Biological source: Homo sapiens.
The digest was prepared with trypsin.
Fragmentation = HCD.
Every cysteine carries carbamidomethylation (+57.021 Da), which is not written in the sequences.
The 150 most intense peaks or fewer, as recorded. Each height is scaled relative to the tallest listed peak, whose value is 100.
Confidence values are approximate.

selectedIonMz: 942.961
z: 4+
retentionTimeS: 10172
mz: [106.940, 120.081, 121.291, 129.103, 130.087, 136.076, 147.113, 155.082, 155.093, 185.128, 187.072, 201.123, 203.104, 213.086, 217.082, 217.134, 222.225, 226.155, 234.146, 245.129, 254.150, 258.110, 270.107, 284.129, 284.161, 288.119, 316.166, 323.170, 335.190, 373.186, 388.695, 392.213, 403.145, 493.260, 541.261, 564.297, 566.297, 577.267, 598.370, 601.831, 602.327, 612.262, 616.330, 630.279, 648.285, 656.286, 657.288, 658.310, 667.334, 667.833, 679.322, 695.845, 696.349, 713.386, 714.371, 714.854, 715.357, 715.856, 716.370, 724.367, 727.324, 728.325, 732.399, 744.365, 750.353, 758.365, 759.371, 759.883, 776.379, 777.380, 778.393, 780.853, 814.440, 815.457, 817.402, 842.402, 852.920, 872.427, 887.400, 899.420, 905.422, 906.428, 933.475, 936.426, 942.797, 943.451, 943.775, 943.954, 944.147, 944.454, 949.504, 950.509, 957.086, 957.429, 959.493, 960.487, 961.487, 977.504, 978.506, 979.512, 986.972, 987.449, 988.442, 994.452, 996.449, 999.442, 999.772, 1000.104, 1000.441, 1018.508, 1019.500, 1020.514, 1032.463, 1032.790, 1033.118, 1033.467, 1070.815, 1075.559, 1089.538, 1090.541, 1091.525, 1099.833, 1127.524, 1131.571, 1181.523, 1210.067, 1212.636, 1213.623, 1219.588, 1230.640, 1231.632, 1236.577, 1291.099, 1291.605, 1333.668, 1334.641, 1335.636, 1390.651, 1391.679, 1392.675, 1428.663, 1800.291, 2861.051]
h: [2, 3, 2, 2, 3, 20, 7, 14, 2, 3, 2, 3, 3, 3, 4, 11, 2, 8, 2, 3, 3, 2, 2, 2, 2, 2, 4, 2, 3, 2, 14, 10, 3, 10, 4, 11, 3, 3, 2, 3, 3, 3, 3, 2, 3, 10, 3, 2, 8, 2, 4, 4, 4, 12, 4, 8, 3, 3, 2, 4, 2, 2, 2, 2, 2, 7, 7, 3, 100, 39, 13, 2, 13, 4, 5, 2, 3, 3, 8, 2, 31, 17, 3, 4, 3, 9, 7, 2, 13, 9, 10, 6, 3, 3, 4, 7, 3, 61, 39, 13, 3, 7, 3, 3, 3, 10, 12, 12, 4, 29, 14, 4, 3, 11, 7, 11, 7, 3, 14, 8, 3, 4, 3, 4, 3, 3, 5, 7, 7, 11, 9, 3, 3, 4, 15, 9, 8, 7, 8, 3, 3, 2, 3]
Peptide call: QRTVLDTYPGVSEADAGETLSSTGPFALEPDATGTSK
Certainty: 99%
Modified residues: none
Explained intensity: 66%
Source protein: Protein SON (SON, P18583)
Residues: 1574-1610
Species: Homo sapiens
Measured neutral mass: 3767.815 Da
Assigned peaks: 147.11 is y(1) +K, 234.15 is y(2) +S, 335.19 is y(3) +T, 392.21 is y(4) +G, 493.26 is y(5) +T, 564.30 is y(6) +A, 679.32 is y(7) +D, 776.38 is y(8) +P, 388.70 is y(8)++, 905.42 is y(9) +E, 1018.51 is y(10) +L, 1089.54 is y(11) +A, 1333.67 is y(13) +PF, 667.33 is y(13)++, 695.85 is y(14)++ +G, 598.37 is b(5), 713.39 is b(6) +D, 814.44 is b(7) +T, 977.50 is b(8) +Y, 1131.57 is b(10) +PG, 566.30 is b(10)++, 1230.64 is b(11) +V, 759.37 is b(14)++ +SEA, 129.10 is y(1)-H2O, 130.09 is y(1)-NH3, 758.37 is y(8)-H2O, 887.40 is y(9)-H2O, 1219.59 is y(12)-NH3, 959.49 is b(8)-H2O, 960.49 is b(8)-NH3, 1212.64 is b(11)-H2O, 1213.62 is b(11)-NH3, 714.85 is b(13)-H2O++, 872.43 is b(17)-NH3++, 936.43 is b(18)-H2O++, 986.97 is b(19)-H2O++, 987.45 is b(19)-NH3++, 1210.07 is b(24)-NH3++, 949.50 is a(8), 155.08 is PG internal, 185.13 is AL internal, 187.07 is AD internal, 201.12 is TV internal, 213.09 is PD internal, 217.08 is DT internal, 217.13 is PF-CO internal, 245.13 is PF internal, 254.15 is PGV internal, 258.11 is ADA internal, 270.11 is SEA-H2O internal, 288.12 is SEA internal, 316.17 is PFA internal, 373.19 is GPFA internal, 403.15 is SEAD internal, 541.26 is PGVSEA internal, 120.08 is imm(F), 136.08 is imm(Y), 667.83 is y(13)++ isotope, 696.35 is y(14)++ isotope, 715.36 is b(13)-H2O++ isotope, 715.86 is b(13)-H2O++ 2nd isotope, 777.38 is y(8) isotope, 906.43 is y(9) isotope, 950.51 is a(8) isotope, 961.49 is b(8)-NH3 isotope, 978.51 is b(8) isotope, 979.51 is b(8) 2nd isotope, 1090.54 is y(11) isotope